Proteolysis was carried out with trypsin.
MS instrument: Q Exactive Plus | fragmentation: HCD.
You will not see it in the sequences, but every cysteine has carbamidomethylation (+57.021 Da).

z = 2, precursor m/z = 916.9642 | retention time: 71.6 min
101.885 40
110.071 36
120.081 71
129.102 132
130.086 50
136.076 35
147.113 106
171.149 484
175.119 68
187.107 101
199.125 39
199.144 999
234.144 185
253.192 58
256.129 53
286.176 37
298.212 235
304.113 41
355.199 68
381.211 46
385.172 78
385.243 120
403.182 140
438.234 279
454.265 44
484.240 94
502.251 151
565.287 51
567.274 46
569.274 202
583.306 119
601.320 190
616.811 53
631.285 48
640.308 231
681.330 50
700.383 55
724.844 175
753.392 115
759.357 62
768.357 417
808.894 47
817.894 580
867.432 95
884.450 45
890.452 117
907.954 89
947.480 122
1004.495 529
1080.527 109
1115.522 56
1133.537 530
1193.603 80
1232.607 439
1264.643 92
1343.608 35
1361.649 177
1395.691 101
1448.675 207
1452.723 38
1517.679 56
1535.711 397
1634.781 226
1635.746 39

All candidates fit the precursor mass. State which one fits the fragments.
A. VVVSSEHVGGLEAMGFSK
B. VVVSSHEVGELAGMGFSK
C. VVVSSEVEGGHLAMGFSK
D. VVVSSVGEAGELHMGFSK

C
The counts of b and y ions that match are 25 for A, 20 for B, 33 for C and 20 for D.

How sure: 99%
Fragment ions: immonium H 110.071, immonium F 120.081, y1-H2O 129.102, y1-NH3 130.086, y1 147.113, a2 171.149, internal-VS 187.107, b2 199.144, y2 234.144, internal-VVS 286.176, b3 298.212, internal-SSE 304.113, y3 381.211, b4 385.243, internal-VSSE 403.182, y4 438.234, b5-H2O 454.265, y11++ 567.274, y5 569.274, b6-H2O 583.306, b6 601.320, y12++ 616.811, y6 640.308, y13++ 681.330, b7 700.383, y14++ 724.844, y7 753.392, y15-H2O++ 759.357, y15++ 768.357, y16-H2O++ 808.894, y16++ 817.894, y17++ 867.432, y8 890.452, prec-H2O++ 907.954, y9 947.480, y10 1004.495, b11 1080.527, y11-H2O 1115.522, y11 1133.537, b12 1193.603, y12 1232.607, b13 1264.643, y13 1361.649, b14 1395.691, y14 1448.675, b15 1452.723, y15 1535.711, y16 1634.781